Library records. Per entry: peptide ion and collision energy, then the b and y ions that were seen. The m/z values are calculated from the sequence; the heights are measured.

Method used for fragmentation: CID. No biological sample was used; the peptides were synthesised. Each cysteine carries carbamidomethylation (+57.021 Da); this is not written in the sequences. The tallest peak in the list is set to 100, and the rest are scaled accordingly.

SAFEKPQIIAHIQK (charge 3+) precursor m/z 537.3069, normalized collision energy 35
159.076,"2" "b2" / 263.161,"1" "y4^2" / 275.171,"1" "y2"
282.145,"1" "b5^2" / 298.679,"1" "y5^2" / 306.145,"1" "b3"
355.221,"2" "y6^2" / 388.255,"1" "y3" / 394.701,"1" "b7^2"
411.763,"1" "y7^2" / 435.187,"1" "b4" / 451.243,"1" "b8^2"
475.793,"1" "y8^2" / 507.785,"1" "b9^2" / 524.319,"4" "y9^2"
525.314,"7" "y4" / 543.303,"1" "b10^2" / 563.282,"1" "b5"
588.367,"4" "y10^2" / 596.352,"8" "y5" / 611.833,"1" "b11^2"
652.888,"18" "y11^2" / 660.335,"1" "b6" / 668.375,"1" "b12^2"
709.436,"5" "y6" / 726.422,"100" "y12^2" / 732.404,"4" "b13^2"
761.941,"4" "y13^2" / 788.394,"2" "b7" / 822.520,"1" "y7"
901.478,"4" "b8" / 950.578,"1" "y8" / 1014.562,"1" "b9"
1047.631,"2" "y9" / 1085.599,"1" "b10" / 1175.726,"1" "y10"
1222.658,"1" "b11" / 1335.742,"1" "b12"

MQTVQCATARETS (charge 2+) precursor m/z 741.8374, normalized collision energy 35
260.106,"14" "b2" / 336.140,"2" "y3" / 361.154,"9" "b3"
368.185,"1" "y7^2" / 448.201,"1" "y8^2" / 460.222,"10" "b4"
492.241,"28" "y4" / 512.230,"2" "y9^2" / 563.278,"23" "y5"
574.271,"8" "b10^2" / 588.281,"6" "b5" / 612.288,"4" "y11^2"
638.792,"52" "b11^2" / 664.326,"24" "y6" / 676.317,"6" "y12^2"
689.316,"100" "b12^2" / 735.363,"10" "y7" / 748.312,"1" "b6"
819.349,"6" "b7" / 895.394,"36" "y8" / 920.396,"6" "b8"
991.434,"9" "b9" / 1023.452,"47" "y9" / 1122.521,"15" "y10"
1147.535,"19" "b10" / 1223.568,"35" "y11" / 1276.577,"7" "b11"
1351.627,"1" "y12"

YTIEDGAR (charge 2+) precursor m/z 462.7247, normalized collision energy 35
175.119,"1" "y1" / 209.606,"1" "y4^2" / 246.156,"1" "y2"
265.118,"38" "b2" / 274.127,"1" "y5^2" / 303.178,"8" "y3"
330.669,"10" "y6^2" / 378.202,"1" "b3" / 381.193,"2" "y7^2"
418.204,"13" "y4" / 507.245,"6" "b4" / 547.247,"36" "y5"
622.272,"4" "b5" / 660.331,"100" "y6" / 679.293,"1" "b6"
750.330,"1" "b7" / 761.379,"10" "y7"

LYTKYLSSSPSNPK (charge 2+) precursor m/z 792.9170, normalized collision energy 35
244.166,"6" "y2" / 277.155,"4" "b2" / 358.208,"3" "y3"
378.202,"7" "b3" / 402.198,"1" "y8^2" / 435.242,"1" "b7^2"
445.241,"2" "y4" / 478.758,"1" "b8^2" / 506.297,"9" "b4"
522.274,"1" "b9^2" / 540.272,"1" "y10^2" / 542.293,"33" "y5"
570.800,"1" "b10^2" / 604.320,"18" "y11^2" / 614.316,"1" "b11^2"
629.325,"22" "y6" / 654.843,"46" "y12^2" / 669.361,"27" "b5"
671.338,"1" "b12^2" / 716.357,"33" "y7" / 736.375,"8" "y13^2"
782.445,"28" "b6" / 803.389,"56" "y8" / 869.477,"15" "b7"
916.473,"78" "y9" / 956.509,"12" "b8" / 1043.541,"16" "b9"
1079.537,"100" "y10" / 1140.594,"1" "b10" / 1207.632,"9" "y11"
1227.626,"2" "b11" / 1308.679,"9" "y12" / 1341.668,"19" "b12"
1438.721,"1" "b13"

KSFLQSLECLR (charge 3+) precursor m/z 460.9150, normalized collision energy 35
175.119,"5" "y1" / 216.134,"2" "b2" / 224.620,"4" "y3^2"
238.647,"1" "b4^2" / 288.203,"6" "y2" / 289.142,"8" "y4^2"
302.676,"17" "b5^2" / 345.684,"23" "y5^2" / 346.192,"23" "b6^2"
363.203,"3" "b3" / 389.200,"26" "y6^2" / 402.734,"30" "b7^2"
448.234,"32" "y3" / 453.229,"6" "y7^2" / 467.256,"2" "b8^2"
476.287,"16" "b4" / 509.771,"2" "y8^2" / 547.271,"5" "b9^2"
577.276,"100" "y4" / 583.305,"1" "y9^2" / 604.345,"16" "b5"
626.821,"1" "y10^2" / 690.360,"10" "y5" / 691.377,"24" "b6"
777.392,"16" "y6" / 804.461,"7" "b7" / 905.451,"1" "y7"
933.504,"1" "b8" / 1093.535,"1" "b9"